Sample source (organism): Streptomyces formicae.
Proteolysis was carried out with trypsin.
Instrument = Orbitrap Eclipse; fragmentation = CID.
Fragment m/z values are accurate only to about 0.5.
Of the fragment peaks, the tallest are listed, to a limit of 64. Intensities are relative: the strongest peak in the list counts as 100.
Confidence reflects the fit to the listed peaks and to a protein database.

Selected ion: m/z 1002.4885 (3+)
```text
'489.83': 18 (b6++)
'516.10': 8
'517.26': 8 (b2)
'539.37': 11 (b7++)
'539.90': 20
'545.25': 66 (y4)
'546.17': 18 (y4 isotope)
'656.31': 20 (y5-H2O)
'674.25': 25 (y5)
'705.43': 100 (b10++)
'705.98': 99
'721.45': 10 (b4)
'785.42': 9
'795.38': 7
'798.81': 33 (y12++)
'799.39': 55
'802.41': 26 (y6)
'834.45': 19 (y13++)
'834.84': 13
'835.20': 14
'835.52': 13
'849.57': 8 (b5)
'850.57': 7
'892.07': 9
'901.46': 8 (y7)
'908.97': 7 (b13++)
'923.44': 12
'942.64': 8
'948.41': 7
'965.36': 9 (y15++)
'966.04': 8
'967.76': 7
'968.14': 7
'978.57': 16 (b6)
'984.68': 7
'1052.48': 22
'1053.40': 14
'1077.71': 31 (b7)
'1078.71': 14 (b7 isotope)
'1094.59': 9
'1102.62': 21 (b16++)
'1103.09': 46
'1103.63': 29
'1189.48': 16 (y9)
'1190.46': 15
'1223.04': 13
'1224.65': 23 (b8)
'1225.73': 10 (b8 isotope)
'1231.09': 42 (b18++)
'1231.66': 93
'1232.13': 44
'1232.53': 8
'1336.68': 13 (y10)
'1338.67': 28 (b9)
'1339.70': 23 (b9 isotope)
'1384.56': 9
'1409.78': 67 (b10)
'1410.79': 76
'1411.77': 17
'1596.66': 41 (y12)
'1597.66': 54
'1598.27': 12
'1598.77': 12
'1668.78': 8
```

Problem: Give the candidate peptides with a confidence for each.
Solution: (+304.21)-VIGFQEVFNAPYFC(+57.02)QVQEPEHY (0.99)

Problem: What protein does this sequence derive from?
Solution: N-carbamoylputrescine amidase / Omega amidase (Nit2-like protein) (KY5_6701, A0A291QJ17), residues 39 to 60.

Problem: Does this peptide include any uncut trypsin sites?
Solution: The peptide contains none.